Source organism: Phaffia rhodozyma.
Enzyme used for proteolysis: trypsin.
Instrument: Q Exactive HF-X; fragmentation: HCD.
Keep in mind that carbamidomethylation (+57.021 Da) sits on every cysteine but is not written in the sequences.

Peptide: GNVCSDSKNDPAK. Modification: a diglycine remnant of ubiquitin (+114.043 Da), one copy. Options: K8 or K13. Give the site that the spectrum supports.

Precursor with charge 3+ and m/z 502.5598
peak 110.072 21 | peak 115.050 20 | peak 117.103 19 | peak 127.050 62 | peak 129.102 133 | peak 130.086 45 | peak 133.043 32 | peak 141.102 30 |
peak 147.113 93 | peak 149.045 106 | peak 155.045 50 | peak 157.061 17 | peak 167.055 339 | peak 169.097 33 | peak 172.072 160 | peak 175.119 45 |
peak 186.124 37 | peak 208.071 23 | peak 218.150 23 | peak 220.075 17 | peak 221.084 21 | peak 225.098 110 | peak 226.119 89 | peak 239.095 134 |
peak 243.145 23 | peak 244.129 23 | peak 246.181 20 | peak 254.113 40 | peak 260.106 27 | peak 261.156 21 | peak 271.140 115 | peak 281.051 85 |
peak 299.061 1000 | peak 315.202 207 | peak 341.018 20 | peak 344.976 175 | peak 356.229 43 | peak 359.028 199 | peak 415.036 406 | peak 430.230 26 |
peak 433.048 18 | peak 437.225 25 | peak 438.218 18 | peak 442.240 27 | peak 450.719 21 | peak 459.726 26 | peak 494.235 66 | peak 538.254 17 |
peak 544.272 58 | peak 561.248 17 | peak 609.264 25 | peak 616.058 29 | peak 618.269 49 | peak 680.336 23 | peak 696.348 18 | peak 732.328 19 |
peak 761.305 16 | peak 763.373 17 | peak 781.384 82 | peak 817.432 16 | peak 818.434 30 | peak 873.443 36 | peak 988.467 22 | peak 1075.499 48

Site assignment: K8 (GNVCSDSK(gg)NDPAK). The evidence from y1 at 147.113, y3 at 315.202 and y4 at 430.230 fits K8 and not K13.

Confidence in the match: 0.99
Explained peaks: 129.102: y1-H2O, 130.086: y1-NH3, 133.043: imm(C(cam)), 147.113: y1, 155.045: b2-NH3, 172.072: b2, 218.150: y2, 243.145: a3, 254.113: b3-NH3, 271.140: b3, 315.202: y3, 430.230: y4, 437.225: y7++, 538.254: y9++, 544.272: y5, 609.264: y10-H2O++, 618.269: y10++, 873.443: y7, 988.467: y8, 1075.499: y9